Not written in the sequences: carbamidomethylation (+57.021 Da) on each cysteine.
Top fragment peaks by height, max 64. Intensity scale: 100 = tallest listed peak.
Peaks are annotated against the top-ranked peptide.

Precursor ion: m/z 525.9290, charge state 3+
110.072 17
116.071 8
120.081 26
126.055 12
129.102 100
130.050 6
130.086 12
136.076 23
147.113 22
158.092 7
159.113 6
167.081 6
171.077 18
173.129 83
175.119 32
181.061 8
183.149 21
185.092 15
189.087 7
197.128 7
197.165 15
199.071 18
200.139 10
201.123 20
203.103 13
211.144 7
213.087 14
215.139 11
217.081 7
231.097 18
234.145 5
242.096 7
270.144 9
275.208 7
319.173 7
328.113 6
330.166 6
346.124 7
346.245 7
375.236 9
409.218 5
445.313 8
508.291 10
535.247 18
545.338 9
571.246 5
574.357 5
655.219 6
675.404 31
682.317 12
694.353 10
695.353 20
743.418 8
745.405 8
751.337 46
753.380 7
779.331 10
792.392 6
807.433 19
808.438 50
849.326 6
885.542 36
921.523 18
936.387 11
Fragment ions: 147.113 = y1, 275.208 = y2, 346.245 = y3, 445.313 = y4, 574.357 = y5, 675.404 = y6, 885.542 = y8, 217.081 = b2, 346.124 = b3, 129.102 = y1-H2O, 130.086 = y1-NH3, 199.071 = b2-H2O, 328.113 = b3-H2O, 189.087 = a2
Leading candidate: ESETEDPITEVAKK
Certainty: 99%
Precursor mass error: -1.5 ppm; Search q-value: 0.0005; Order not fixed by the main ion series: E1-S2, T4-D6, P7-I8

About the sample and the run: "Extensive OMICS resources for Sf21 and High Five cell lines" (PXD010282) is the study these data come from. Organisms in this study: Spodoptera frugiperda and Trichoplusia ni. Sample details: strain: Sf21; material: cells; extract: tryptic peptides, high pH reversed-phase prefractionated; method: MaxQuant Andromeda peak list, HCD FTMS. Proteolytic enzyme: trypsin. Note that fragments of known charge are reported as if singly charged.